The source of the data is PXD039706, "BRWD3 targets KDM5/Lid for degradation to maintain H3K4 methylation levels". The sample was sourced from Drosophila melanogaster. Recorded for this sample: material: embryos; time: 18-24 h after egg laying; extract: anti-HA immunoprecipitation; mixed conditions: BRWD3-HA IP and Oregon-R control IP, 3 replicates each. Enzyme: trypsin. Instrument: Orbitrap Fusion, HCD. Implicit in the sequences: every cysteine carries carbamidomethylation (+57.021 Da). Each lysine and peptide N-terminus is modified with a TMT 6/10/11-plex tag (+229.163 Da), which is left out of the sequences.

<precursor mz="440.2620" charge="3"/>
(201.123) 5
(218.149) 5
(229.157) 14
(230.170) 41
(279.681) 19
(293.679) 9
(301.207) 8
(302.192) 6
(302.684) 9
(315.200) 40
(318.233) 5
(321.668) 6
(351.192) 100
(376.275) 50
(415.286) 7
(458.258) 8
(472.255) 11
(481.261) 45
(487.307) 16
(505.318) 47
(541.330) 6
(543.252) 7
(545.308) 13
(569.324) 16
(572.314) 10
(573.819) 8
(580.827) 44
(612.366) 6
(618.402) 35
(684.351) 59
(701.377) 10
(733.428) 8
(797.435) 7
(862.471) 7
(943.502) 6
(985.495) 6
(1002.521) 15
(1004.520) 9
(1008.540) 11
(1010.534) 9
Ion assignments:
b(2)^2	229.16
tag ion	230.17
b(3)^2	293.68
b(1)	301.21
b(4)^2	351.19
y(1)	376.28
b(6)^2	472.26
y(2)-H2O	487.31
y(2)	505.32
b(3)-NH3	569.32
y(3)	618.40
b(4)-NH3	684.35
b(4)	701.38
y(4)	733.43
b(5)-NH3	797.44
y(5)	862.47
b(6)	943.50
Interpretation: AREDLEK [confident, 99%]
Precursor mass error: -1.2 ppm
Matched intensity: 60%
Bonds covered: 6 of 6
From protein: Spectrin alpha chain (alpha-Spec, P13395)
Taxon: Drosophila melanogaster
Measured neutral mass: 1317.764 Da
Order taken from the database: none